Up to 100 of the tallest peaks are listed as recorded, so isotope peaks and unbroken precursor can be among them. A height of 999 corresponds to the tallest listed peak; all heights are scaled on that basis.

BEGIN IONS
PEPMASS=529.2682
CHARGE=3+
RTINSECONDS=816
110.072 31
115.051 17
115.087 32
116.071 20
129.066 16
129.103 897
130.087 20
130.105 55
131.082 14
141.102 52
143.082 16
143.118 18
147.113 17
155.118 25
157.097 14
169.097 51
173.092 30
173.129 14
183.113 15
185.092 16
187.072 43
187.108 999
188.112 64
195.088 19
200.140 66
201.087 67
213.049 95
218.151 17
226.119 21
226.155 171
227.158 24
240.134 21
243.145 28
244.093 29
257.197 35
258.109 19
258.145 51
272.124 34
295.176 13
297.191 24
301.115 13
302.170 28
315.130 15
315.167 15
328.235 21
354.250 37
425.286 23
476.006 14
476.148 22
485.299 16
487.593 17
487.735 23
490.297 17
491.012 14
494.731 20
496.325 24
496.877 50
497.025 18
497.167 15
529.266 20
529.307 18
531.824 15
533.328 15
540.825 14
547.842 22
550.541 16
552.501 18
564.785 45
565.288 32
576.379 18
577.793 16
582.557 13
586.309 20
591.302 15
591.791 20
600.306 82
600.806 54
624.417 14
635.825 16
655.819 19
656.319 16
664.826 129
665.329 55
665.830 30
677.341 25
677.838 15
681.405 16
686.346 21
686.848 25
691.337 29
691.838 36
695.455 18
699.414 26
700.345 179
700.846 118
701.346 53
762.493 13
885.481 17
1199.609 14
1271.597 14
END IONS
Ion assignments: 169.10 -> y2-H2O, 187.11 -> y2, 188.11 -> y2 isotope, 226.12 -> b2-NH3, 240.13 -> y3-H2O, 243.15 -> b2, 244.09 -> internal GEG, 258.11 -> internal EAG, 258.15 -> y3, 272.12 -> internal AEA, 301.12 -> internal GEGG, 315.13 -> internal AGEG, 529.27 -> parent+++, 564.79 -> b11++, 565.29 -> b11++ isotope, 591.30 -> b12-H2O++, 591.79 -> b12-NH3++, 600.31 -> b12++, 600.81 -> b12++ isotope, 655.82 -> b13-H2O++, 656.32 -> b13-H2O++ isotope, 664.83 -> b13++, 665.33 -> b13++ isotope, 665.83 -> b13++ 2nd isotope, 681.41 -> b6-H2O, 691.34 -> b14-H2O++, 691.84 -> b14-NH3++, 699.41 -> b6, 700.35 -> b14++, 700.85 -> b14++ isotope, 701.35 -> b14++ 2nd isotope, 885.48 -> b8, 1199.61 -> b12
Likeliest peptide: KNKKEAGEGGEAEAPA
How sure: 90%
Mods: none; Chemical formula: C65H108N20O26; Calculated mass: 1584.7744 Da; Precursor error: +5.3 ppm; Intensity explained: 47%; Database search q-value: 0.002; Residues whose order the peaks leave open: K1-N2, K3-A6, G7-E8, G9-E11, P15-A16

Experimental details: In terms of species, the sample is from Homo sapiens. Experimental condition: strain: HAP1; material: cultured cells; extract: HLA class I immunopeptides (W6/32 immunoprecipitation). No digest: the peptides were measured without adding a protease. The mass spectrometer used was Q Exactive HF, with HCD as the fragmentation method.